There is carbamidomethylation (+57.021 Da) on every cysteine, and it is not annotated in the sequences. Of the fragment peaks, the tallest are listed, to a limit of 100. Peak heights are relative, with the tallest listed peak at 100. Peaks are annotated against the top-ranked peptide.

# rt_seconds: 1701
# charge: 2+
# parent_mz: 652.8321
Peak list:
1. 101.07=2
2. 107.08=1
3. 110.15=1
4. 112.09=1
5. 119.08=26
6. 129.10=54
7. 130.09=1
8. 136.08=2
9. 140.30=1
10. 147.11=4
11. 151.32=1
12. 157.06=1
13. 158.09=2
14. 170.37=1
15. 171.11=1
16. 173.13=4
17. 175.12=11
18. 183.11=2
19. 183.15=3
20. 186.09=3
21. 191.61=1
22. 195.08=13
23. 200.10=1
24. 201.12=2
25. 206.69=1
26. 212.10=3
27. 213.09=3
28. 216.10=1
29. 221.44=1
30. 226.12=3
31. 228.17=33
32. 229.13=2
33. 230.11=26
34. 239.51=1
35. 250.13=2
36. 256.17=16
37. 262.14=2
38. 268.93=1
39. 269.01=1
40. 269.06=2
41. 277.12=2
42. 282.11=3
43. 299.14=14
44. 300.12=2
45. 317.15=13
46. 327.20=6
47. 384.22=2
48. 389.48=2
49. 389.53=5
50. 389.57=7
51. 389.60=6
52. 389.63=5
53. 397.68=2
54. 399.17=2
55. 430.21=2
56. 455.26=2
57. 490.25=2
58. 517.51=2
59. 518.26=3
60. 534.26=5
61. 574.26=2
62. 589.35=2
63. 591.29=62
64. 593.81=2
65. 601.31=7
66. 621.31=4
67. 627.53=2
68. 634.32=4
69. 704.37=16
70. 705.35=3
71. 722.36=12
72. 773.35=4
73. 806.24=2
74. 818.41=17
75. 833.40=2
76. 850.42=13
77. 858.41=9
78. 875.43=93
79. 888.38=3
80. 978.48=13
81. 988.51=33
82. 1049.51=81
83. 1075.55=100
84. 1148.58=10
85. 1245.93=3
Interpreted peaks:
y1 +R	175.12
y5	534.26
y6 +G	591.29
y7 +I	704.37
y8 +N	818.41
y9 +G	875.43
y10 +L	988.51
y11 +S	1075.55
b2 +TQ	230.11
b3 +S	317.15
y1-NH3	158.09
y2-NH3	229.13
y4-NH3	430.21
y6-NH3	574.26
y9-NH3	858.41
b2-H2O	212.10
b2-NH3	213.09
b3-H2O	299.14
b3-NH3	300.12
int(LG)	171.11
int(SL-CO)	173.13
int(SL-H2O)	183.11
int(SL)	201.12
int(QS)	216.10
imm Q	101.07
imm R-NH3	112.09
Shortlist:
  TQSLGNIGSNSAR, probability 99%
Modifications: none
Molecular formula: C51H89N19O21
Mass error: +1.2 ppm
Backbone bonds with an ion: 8 of 12
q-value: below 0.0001
Order not fixed by the main ion series: T1-Q2, S9-A12

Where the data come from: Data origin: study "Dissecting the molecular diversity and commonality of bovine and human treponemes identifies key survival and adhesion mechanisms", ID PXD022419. Sample conditions: organism: Treponema phagedenis; material: cell pellet. Digestion enzyme: trypsin. Spectra were acquired on Q Exactive.